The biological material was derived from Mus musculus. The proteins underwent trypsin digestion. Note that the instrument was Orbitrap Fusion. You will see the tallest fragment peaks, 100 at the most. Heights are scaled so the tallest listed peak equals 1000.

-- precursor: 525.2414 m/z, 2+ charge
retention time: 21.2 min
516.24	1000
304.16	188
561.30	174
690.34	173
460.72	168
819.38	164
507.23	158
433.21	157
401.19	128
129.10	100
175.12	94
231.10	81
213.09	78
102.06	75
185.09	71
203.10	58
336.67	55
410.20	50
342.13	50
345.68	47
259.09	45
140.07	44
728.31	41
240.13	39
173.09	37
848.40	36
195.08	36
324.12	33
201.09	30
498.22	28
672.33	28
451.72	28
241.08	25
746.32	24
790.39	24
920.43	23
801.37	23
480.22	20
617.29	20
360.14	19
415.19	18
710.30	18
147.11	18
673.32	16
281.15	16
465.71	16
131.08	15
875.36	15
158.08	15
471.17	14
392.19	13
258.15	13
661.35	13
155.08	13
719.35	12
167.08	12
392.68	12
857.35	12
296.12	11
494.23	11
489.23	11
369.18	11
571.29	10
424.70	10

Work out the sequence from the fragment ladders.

A precursor at m/z 525.2414 with charge 2+ means a neutral mass of 1048.468 Da.

y series from the C-terminal end, starting value H2O + H+ (19.018):
y1 175.12: +156.10 = R
y2 304.16: +129.04 = E
y3 433.21: +129.05 = E
y4 561.30: +128.09 = K
y5 690.34: +129.04 = E
y6 819.38: +129.04 = E
Beyond the last y ion, up to the whole peptide (MH+): 230.10 = possibly E + T, or M + V (order not shown)

b ions, from the N-terminus, starting at a proton (1.007):
b2 231.10: +230.09 = possibly E + T, or M + V (order not shown)
b3 360.14: +129.04 = E
b? 746.32: +386.18 = unidentified residues
b? 875.36: +129.04 = E
What is left from the last b ion to MH+ less water: 156.10 = R

Combined: {230.09}EEKEER. These steps give only the mass of each gap.

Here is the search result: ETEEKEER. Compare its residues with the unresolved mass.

ET accounts for the 230.09 gap (calc. 230.090).
Its calculated mass is 1048.467 Da, and the precursor gives 1048.468.

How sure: 99%
Peak annotations:
102.06 a1
175.12 y1
203.10 a2
213.09 b2-H2O
231.10 b2
240.13 int. EK-H2O
241.08 int. EE-H2O
258.15 int. EK
259.09 int. EE
281.15 y4++
304.16 y2
336.67 y5-H2O++
342.13 b3-H2O
345.68 y5++
360.14 b3
401.19 y6-H2O++
410.20 y6++
415.19 y3-H2O
433.21 y3
451.72 y7-H2O++
460.72 y7++
471.17 b4-H2O
516.24 prec-H2O++
561.30 y4
672.33 y5-H2O
690.34 y5
728.31 b6-H2O
746.32 b6
801.37 y6-H2O
819.38 y6
857.35 b7-H2O
875.36 b7